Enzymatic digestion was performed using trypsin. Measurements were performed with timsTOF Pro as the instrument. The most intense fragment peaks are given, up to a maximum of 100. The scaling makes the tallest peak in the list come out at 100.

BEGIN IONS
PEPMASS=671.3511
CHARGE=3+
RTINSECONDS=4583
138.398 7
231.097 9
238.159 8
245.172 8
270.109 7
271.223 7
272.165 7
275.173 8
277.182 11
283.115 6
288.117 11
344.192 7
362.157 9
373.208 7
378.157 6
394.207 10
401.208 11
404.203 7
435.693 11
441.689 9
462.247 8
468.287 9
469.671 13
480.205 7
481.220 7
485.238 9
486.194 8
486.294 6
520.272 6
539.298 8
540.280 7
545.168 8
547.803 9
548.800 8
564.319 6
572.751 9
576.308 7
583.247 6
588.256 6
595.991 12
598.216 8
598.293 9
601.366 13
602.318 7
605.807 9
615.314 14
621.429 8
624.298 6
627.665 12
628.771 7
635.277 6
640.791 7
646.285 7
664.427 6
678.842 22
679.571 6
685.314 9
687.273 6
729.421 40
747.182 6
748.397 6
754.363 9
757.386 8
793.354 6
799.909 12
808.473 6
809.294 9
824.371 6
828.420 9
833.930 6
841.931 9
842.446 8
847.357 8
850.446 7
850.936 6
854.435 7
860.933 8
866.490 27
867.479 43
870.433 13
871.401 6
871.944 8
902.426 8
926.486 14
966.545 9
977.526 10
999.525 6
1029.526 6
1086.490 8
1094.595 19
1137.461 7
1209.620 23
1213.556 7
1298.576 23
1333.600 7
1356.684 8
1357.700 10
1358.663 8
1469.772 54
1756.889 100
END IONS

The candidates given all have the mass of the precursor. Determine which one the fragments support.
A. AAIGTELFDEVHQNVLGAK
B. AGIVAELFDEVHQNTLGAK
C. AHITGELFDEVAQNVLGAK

A fits best. Totals of matched b and y ions: 13 for A, 3 for B and 3 for C.

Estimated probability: 99%
Interpreted peaks: 238.159 (b3-H2O+); 270.109 (int GTE-H2O); 275.173 (y3+); 288.117 (int GTE); 539.298 (y10-NH3++); 547.803 (y10++); 601.366 (y6+); 678.842 (y12++); 729.421 (y7+); 754.363 (b14-H2O++); 799.909 (y14++); 841.931 (y15-NH3++); 850.446 (y15++); 860.933 (b16-NH3++); 866.490 (y8+); 870.433 (y16-NH3++); 926.486 (y17-H2O++); 1094.595 (y10+); 1209.620 (y11+); 1356.684 (y12+); 1469.772 (y13+); 1756.889 (y16+)